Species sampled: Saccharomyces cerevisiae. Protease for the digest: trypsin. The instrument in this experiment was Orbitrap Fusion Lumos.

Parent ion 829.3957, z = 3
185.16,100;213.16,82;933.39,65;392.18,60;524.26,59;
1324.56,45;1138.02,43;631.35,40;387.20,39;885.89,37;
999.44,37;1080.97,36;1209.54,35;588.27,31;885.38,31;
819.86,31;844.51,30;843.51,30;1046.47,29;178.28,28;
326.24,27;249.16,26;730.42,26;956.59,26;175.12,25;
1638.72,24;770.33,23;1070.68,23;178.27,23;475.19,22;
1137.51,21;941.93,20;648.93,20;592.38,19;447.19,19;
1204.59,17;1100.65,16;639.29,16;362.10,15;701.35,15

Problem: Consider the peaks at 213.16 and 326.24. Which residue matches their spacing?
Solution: The residue matching the gap of 113.08 is leucine or isoleucine (L/I), residue mass 113.08.

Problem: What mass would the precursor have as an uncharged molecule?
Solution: Taking the proton mass 1.00728 off the m/z and then multiplying by 3 gives 2485.165 Da.

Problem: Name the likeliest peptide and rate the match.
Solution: VILYDIMSNLDYIYMDHPDR
Assignment confidence: firm, 99%

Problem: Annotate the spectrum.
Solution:
175.12 y1
185.16 a2
213.16 b2
326.24 b3
387.20 y3
392.18 int LYD
447.19 int DIMS
524.26 y4
639.29 y5
770.33 y6
819.86 y13(2+)
885.38 y14(2+)
885.89 y14(2+)+i
933.39 y7
941.93 y15(2+)
999.44 y16(2+)
1046.47 y8
1080.97 y17(2+)
1137.51 y18(2+)
1138.02 y18(2+)+i
1209.54 y9
1324.56 y10
1638.72 y13